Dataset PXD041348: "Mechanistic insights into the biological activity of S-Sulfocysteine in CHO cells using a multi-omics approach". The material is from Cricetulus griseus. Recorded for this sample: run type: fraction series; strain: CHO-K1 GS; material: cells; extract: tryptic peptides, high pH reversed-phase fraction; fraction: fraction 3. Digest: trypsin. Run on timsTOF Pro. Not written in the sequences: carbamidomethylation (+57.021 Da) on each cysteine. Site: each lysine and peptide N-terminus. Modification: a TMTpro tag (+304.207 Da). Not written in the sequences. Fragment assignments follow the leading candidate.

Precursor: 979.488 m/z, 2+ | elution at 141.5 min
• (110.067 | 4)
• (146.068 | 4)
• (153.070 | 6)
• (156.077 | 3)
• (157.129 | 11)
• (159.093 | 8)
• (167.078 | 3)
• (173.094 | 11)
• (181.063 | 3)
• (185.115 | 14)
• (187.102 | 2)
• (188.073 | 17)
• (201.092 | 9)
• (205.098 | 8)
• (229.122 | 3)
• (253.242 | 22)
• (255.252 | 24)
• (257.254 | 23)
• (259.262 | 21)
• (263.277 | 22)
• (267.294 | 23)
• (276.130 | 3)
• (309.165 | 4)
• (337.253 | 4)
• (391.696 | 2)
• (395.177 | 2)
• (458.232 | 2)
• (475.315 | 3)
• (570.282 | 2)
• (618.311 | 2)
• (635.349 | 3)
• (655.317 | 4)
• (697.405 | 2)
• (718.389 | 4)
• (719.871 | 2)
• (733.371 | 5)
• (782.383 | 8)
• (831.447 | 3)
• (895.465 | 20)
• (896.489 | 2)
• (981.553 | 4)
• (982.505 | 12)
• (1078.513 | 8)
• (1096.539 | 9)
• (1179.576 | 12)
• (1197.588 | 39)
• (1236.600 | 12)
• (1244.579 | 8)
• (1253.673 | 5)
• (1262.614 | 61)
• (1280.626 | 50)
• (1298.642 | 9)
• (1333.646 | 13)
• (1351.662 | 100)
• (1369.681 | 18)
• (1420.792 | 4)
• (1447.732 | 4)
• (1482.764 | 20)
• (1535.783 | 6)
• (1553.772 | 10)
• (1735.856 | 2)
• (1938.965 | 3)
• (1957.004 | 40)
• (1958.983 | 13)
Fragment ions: 205.098 [y1], 276.130 [y2], 475.315 [b2], 635.349 [b3], 782.383 [b4], 895.465 [b5], 982.505 [b6], 1096.539 [b7], 1197.588 [b8], 1298.642 [b9], 1369.681 [b10], 1482.764 [b11], 1553.772 [b12], 718.389 [b4-CH4SO], 1078.513 [b7-H2O], 1179.576 [b8-H2O], 1280.626 [b9-H2O], 1351.662 [b10-H2O], 1535.783 [b12-H2O], 1735.856 [b14-H2O], 159.093 [immonium W]
Assignment: AVCM(+15.99)LSNTTAIAEAW [confident]
Mods: oxidation on M4
Bond coverage: 13 of 14
Neutral mass: 1956.961 Da
Residues whose order the peaks leave open: A1-V2